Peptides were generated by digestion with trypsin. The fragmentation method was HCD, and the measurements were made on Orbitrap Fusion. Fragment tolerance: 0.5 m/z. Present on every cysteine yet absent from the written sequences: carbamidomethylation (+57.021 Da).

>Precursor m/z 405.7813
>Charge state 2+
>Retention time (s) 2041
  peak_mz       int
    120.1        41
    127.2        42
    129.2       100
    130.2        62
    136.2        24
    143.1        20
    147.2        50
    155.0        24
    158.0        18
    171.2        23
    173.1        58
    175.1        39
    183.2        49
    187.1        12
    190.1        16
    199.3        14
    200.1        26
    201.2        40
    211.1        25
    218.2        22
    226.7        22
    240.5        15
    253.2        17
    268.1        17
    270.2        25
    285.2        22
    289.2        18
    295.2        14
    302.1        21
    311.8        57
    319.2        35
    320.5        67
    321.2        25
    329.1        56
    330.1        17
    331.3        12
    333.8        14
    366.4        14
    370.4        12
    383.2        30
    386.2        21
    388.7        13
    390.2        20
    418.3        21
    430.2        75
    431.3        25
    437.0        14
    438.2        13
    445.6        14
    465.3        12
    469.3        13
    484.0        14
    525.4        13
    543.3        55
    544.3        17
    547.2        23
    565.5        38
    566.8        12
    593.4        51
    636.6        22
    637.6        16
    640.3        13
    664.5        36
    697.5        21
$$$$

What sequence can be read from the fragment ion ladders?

Taking the precursor at m/z 405.7813 with its charge of 2+, we get a neutral mass of 809.548 Da.

y series, read from the C-terminus, starting from water plus a proton (19.018):
y1 147.2: +128.2 = K/Q
y2 218.2: +71.0 = A
y3 331.3: +113.1 = L/I
y? 697.5: +366.2 = an unassigned stretch
Step from the final y ion to the whole peptide (MH+): 113.1 = L/I

The b ions, taken from the N-terminus, build up from a proton (1.007):
b2 270.2: +269.2 = a gap that may be L/I + R (this step gives no order)
b3 383.2: +113.0 = L/I
b5 593.4: +210.2 = a gap that may be L/I + P (this step gives no order)
b6 664.5: +71.1 = A
Last b ion to whole peptide (MH+, less water): 128.0 = K/Q

b 270.2 plus y 697.5 differs from the neutral mass plus two protons by 156.1 = R
b 383.2 plus y 331.3 differs from the neutral mass plus two protons by 97.1 = P

Match: LRLPLAK, calculated mass 809.549 Da. The steps do not tell L from I or K from Q, so the letters chosen there are not shown by the ladders.

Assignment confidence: 98%
Peak assignments:
129.2 y1-H2O
147.2 y1
200.1 y2-H2O
218.2 y2
253.2 b2-NH3
270.2 b2
331.3 y3
383.2 b3
593.4 b5
664.5 b6
697.5 y6